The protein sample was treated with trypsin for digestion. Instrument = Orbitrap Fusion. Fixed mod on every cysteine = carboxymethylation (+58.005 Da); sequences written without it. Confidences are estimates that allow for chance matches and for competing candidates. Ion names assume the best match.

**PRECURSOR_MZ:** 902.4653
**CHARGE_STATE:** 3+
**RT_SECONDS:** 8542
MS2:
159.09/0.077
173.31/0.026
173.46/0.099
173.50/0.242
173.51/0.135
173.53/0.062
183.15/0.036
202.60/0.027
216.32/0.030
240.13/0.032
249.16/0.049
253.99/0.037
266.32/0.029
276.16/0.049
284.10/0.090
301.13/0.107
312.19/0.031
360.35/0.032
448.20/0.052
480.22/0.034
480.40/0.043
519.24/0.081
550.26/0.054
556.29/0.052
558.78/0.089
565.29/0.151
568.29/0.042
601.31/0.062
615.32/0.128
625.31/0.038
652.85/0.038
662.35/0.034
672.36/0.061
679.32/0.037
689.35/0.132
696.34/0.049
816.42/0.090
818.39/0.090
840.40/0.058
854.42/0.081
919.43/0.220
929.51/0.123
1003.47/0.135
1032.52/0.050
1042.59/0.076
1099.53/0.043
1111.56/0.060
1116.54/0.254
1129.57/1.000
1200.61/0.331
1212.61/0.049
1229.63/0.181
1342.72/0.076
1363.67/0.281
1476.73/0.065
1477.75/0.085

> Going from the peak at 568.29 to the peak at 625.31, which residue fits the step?
The gap equals 57.02 and corresponds to glycine (G), which has a residue mass of 57.02.

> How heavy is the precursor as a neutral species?
Result 2704.374 Da; calc: (m/z − 1.00728) × 3.

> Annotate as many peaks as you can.
* 276.16 = y2 +EK
* 448.20 = y4 +GD
* 519.24 = y5 +A
* 689.35 = y7 +GL
* 818.39 = y8 +E
* 919.43 = y9 +T
* 1032.52 = y10 +L
* 1129.57 = y11 +P
* 565.29 = y11++
* 1200.61 = y12 +A
* 1363.67 = y13 +Y
* 1476.73 = y14 +L
* 301.13 = b2 +WN
* 568.29 = b5 +PVA
* 625.31 = b6 +G
* 696.34 = b7 +A
* 840.40 = b9 +SG
* 1003.47 = b10 +Y
* 1116.54 = b11 +L
* 1229.63 = b12 +I
* 1342.72 = b13 +L
* 1111.56 = y11-H2O
* 556.29 = y11-H2O++
* 284.10 = b2-NH3
* 480.22 = b4-NH3
* 679.32 = b7-NH3
* 1099.53 = b11-NH3
* 1212.61 = b12-NH3
* 159.09 = W immonium

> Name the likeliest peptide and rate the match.
WNPVAGASGYLILYAPLTEGLAGDEK
Confidence in the match: 99%

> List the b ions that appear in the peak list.
b2, b5, b6, b7, b9, b10, b11, b12 and b13.

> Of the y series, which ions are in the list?
y2, y4, y5, y7, y8, y9, y10, y11, y12, y13 and y14.

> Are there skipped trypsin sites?
Count: 0.

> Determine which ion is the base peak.
At m/z 1129.57 the ion is y11, which denotes the last 11 residues (PLTEGLAGDEK), charge 1+.